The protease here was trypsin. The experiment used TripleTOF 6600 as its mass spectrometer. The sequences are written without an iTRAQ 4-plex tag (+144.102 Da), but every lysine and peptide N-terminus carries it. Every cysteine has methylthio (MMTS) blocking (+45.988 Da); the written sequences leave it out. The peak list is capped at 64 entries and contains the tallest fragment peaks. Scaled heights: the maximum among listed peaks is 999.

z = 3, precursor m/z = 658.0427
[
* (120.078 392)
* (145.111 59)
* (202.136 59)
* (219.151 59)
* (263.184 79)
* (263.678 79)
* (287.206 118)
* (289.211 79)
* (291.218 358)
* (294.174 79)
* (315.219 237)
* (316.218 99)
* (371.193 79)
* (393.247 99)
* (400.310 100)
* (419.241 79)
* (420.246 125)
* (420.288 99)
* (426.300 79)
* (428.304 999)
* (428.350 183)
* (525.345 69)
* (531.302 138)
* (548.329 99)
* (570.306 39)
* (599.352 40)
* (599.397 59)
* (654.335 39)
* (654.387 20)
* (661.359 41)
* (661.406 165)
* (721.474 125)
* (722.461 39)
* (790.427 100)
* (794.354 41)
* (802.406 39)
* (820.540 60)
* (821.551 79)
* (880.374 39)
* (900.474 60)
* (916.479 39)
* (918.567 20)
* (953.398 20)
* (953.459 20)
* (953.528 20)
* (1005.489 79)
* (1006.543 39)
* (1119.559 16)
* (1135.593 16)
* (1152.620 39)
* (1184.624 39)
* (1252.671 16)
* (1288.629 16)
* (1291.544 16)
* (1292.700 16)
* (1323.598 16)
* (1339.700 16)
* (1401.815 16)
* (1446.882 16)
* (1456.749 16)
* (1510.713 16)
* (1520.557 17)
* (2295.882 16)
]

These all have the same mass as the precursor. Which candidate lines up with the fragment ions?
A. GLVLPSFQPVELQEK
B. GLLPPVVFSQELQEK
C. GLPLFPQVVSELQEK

Candidate B, GLLPPVVFSQELQEK. A count of matched b and y ions gives 4 for A, 9 for B and 5 for C.

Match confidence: fairly high
Marked peaks: 120.078: imm F; 145.111: intact tag; 202.136: b1; 291.218: y1; 315.219: b2; 371.193: internal QEL; 400.310: a3; 428.304: b3; 525.345: b4; 531.302: y3-NH3; 548.329: y3; 661.406: y4; 721.474: b6; 790.427: y5; 820.540: b7; 900.474: y6-H2O; 1135.593: y8-NH3; 1152.620: y8